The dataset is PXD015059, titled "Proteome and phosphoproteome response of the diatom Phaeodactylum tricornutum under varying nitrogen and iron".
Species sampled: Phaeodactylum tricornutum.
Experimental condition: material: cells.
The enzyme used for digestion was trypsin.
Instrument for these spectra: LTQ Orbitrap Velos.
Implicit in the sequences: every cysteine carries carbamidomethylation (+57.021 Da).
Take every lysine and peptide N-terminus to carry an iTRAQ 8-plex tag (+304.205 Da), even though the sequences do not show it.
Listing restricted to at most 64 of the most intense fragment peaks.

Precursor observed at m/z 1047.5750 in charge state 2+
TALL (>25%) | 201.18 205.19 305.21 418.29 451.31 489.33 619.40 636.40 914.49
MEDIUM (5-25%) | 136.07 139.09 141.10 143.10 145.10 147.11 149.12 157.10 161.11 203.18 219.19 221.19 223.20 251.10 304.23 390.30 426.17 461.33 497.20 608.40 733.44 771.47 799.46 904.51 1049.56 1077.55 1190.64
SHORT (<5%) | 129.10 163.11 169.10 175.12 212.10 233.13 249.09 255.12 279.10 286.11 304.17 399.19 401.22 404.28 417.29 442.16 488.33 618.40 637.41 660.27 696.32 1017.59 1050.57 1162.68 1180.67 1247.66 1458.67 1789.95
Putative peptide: LAFYDYIGNNPAK (near certain)
Modifications: only the fixed ones
Elemental formula: C84[13C]14H148N22[15N]2O26
Error: -2.5 ppm
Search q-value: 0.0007
Species: Phaeodactylum tricornutum
Peak assignments:
Y immonium: 136.07
int(PA-CO): 141.10
int(PA): 169.10
int(YD-CO): 251.10
int(YD): 279.10
int(GNN): 286.11
intact tag: 305.21
a1: 390.30
int(IGNN): 399.19
b1: 418.29
int(FYD): 426.17
int(YDY): 442.16
y1: 451.31
a2: 461.33
b2: 489.33
int(AFYD): 497.20
a3: 608.40
b3-H2O: 618.40
y3: 619.40
b3: 636.40
y4: 733.44
a4: 771.47
b4: 799.46
y6: 904.51
b5: 914.49
y7: 1017.59
a6: 1049.56
b6: 1077.55
y8: 1180.67
b7: 1190.64
b8: 1247.66